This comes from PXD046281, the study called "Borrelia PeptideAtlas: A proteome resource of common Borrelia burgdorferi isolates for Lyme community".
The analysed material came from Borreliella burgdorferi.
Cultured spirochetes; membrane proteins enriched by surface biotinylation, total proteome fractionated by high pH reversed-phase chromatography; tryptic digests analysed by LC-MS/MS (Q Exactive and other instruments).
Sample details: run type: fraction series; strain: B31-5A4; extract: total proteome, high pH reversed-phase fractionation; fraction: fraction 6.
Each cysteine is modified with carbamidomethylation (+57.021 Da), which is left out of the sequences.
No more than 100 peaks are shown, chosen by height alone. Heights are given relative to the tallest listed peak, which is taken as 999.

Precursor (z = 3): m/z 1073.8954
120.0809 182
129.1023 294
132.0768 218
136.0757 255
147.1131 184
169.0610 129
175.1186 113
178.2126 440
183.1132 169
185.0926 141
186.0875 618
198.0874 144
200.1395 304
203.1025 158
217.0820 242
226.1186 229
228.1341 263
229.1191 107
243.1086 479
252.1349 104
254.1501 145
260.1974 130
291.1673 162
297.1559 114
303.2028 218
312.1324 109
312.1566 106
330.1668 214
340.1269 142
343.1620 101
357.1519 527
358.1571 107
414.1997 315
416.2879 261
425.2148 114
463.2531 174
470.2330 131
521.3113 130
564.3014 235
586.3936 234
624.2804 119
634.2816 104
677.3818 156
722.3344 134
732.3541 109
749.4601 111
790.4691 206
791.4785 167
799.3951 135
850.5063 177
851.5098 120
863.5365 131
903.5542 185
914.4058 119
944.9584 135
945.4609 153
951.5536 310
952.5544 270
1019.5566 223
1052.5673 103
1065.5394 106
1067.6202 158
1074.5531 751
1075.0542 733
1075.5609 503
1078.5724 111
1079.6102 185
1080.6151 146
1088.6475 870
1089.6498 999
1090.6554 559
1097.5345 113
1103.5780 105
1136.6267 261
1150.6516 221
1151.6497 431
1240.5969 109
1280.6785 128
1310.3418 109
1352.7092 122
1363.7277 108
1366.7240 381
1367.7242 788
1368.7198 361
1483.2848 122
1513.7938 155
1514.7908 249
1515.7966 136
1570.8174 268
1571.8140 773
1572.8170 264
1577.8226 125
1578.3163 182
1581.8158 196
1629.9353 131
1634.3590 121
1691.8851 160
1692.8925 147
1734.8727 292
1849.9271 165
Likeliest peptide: unidentified
Neutral mass: 3218.664 Da